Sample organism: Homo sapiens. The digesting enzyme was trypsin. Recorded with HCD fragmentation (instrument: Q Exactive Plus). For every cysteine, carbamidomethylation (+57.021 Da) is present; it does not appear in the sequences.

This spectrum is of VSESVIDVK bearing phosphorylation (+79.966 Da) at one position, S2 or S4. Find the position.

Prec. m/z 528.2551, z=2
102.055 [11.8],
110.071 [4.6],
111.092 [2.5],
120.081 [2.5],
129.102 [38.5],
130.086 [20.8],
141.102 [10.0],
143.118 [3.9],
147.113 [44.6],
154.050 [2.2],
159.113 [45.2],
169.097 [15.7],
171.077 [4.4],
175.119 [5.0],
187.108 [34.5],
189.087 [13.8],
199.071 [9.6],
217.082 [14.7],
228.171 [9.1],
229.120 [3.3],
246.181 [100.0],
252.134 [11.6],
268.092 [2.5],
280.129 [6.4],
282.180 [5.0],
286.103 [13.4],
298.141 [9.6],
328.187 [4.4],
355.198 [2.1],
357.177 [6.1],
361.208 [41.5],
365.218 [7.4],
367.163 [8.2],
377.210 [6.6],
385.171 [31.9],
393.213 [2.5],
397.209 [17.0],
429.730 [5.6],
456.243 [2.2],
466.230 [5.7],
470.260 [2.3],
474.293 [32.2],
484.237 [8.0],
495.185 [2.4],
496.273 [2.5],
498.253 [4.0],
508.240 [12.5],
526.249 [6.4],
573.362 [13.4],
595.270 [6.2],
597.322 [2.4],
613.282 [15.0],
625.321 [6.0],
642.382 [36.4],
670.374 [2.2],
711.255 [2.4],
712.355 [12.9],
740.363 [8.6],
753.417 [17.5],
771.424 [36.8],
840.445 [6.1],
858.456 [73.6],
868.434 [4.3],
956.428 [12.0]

The peptide is VSES(ph)VIDVK, with the modification on S4. Ion evidence (b2 at 187.108 and y6 at 740.363) fits S4, not S2.

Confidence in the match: near certain, 99%
Assigned peaks:
y1 147.113
y2 246.181
y3 361.208
y4 474.293
y5 573.362
y6 740.363
y8 956.428
b2 187.108
y1-H2O 129.102
y1-NH3 130.086
y2-H2O 228.171
y6-H3PO4 642.382
y7-H3PO4 771.424
y8-H3PO4 858.456
y8-H3PO4(2+) 429.730
b2-H2O 169.097
b3-H2O 298.141
b4-H3PO4 385.171
b5-H3PO4 484.237
b6-H3PO4 597.322
b7-H3PO4 712.355
a2 159.113
int. SE-CO 189.087
int. SE-H2O 199.071
int. SE 217.082
int. ID 229.120
int. VID 328.187
int. S(ph)VID 495.185
imm. E 102.055